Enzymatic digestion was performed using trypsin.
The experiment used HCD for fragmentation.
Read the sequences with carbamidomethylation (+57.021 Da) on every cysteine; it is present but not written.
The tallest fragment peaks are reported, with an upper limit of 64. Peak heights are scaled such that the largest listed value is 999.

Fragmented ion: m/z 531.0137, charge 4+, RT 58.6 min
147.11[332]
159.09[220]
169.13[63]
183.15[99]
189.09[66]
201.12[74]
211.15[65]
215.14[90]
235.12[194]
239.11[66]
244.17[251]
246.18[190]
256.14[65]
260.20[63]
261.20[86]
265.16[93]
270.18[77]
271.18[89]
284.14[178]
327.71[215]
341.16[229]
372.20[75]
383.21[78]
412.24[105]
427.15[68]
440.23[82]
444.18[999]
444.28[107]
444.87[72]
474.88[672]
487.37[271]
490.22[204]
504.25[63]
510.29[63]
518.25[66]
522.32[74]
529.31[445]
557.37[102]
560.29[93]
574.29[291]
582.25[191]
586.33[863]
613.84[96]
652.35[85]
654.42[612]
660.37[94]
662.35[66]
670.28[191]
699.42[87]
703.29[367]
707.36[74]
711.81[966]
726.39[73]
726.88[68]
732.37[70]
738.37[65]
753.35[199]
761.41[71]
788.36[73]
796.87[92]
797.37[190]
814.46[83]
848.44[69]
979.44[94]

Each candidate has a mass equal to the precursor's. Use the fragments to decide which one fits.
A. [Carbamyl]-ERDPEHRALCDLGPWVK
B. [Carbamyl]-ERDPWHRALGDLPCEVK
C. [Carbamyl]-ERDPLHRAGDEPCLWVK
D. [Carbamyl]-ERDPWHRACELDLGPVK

Answer: A
Compare the matched b and y ions: 14 for A, 3 for B, 3 for C and 3 for D.

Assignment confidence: 99%
Labelled peaks:
444.18: b3
711.81: b11++
586.33: y5
474.88: b11+++
529.31: y4
703.29: b11-NH3++
147.11: y1
574.29: b9++
341.16: int(GPW)
159.09: immonium W
670.28: b5
246.18: y2
284.14: int(PW)
979.44: b16-NH3++
265.16: y4++
796.87: b13++
699.42: y6
814.46: y7
440.23: int(GPWV)
383.21: int(PWV)
726.39: y12++
788.36: b13-NH3++
427.15: b3-NH3
256.14: int(PW-CO)